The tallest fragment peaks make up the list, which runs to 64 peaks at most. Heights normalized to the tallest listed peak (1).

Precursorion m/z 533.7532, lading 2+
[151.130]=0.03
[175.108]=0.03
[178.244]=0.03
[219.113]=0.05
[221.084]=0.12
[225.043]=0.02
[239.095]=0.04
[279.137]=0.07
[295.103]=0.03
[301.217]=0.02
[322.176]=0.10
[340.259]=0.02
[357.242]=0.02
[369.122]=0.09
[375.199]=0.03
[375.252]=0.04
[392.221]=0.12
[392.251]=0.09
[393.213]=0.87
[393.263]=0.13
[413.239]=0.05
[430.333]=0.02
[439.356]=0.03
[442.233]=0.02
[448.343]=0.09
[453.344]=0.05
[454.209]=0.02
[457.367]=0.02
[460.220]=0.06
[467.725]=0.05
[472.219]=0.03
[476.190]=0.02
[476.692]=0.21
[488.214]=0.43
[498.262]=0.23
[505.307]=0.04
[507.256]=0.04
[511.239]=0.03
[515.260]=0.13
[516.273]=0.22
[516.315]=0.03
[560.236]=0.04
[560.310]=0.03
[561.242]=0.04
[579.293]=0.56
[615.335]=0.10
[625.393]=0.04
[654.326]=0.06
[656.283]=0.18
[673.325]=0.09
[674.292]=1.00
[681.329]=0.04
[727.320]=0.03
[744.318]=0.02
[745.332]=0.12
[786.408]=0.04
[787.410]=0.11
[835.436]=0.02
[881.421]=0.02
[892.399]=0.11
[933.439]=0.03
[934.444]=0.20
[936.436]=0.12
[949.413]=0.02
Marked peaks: y2 +GV 175.11, y3 +F 322.18, y4 +A 393.21, y5 +W 579.29, b4 488.21, b5 +W 674.29, b6 +A 745.33, b7 +F 892.40, b8 +G 949.41, b5-H2O 656.28, b6-H2O 727.32, a4 460.22, internal AF 219.11
Leading candidate: SVDWWAFGV
Confidence in the match: 99%
Alternative assignments: none close
Matched intensity: 52%; Source protein: Protein kinase C beta type (PRKCB, P05771); Position in protein: 521-529; Species: Homo sapiens
Likely also present: ALMDEILM[Oxidation]L, 2+, precursor 532.77. Ions: y2 279.14, y3 392.22, y4 505.31, b5 560.24, b6 673.33, b7 786.41, b8 933.44

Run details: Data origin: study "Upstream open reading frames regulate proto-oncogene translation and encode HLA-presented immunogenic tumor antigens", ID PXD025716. The sample under study is from Homo sapiens. Protease digestion: not performed. Which fragmentation method? CID.